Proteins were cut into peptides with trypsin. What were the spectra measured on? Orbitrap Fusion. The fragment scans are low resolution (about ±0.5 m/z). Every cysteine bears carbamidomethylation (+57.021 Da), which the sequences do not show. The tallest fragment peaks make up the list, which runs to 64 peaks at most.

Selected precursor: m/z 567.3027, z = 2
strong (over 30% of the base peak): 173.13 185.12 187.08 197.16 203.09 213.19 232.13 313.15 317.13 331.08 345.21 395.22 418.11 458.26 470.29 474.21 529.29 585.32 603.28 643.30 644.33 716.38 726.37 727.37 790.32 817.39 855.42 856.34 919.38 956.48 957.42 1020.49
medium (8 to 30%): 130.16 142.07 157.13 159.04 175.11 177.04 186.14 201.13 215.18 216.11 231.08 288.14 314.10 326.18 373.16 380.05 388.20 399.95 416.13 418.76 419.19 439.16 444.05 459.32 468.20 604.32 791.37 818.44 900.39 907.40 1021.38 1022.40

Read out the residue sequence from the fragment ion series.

The precursor at m/z 567.3027, charge 2+, has a neutral mass of 1132.591 Da.

y ions read from the C-terminal end; the starting point is water plus a proton (19.018):
y1 175.11: +156.09 = R
y2 232.13: +57.02 = G
y3 345.21: +113.08 = L/I
y4 458.26: +113.05 = L/I
y5 529.29: +71.03 = A
y6 643.30: +114.01 = N
y7 790.32: +147.02 = maybe F, or M(+15.99)
y8 919.38: +129.06 = E
y9 1020.49: +101.11 = T
Whole peptide (MH+) minus the last y ion: 113.11 = L/I

Reading, N- to C-terminus: LTE[147.02 Da]NALLGR (unresolved stretches are given as masses). L is written for L/I.

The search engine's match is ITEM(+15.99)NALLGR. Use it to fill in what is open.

M(+15.99) weighs 147.035, for the gap of 147.02.
Whole peptide: calculated 1132.591 Da, measured 1132.591.

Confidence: 99%
What each peak is:
y(1)-H2O: 157.13
y(1): 175.11
a(2): 187.08
b(2)-H2O: 197.16
b(2): 215.18
y(2): 232.13
b(3)-H2O: 326.18
y(3): 345.21
y(4): 458.26
y(4) isotope: 459.32
y(5): 529.29
y(6): 643.30
y(6) isotope: 644.33
y(7): 790.32
y(7) isotope: 791.37
y(8): 919.38
y(9): 1020.49
y(9) isotope: 1021.38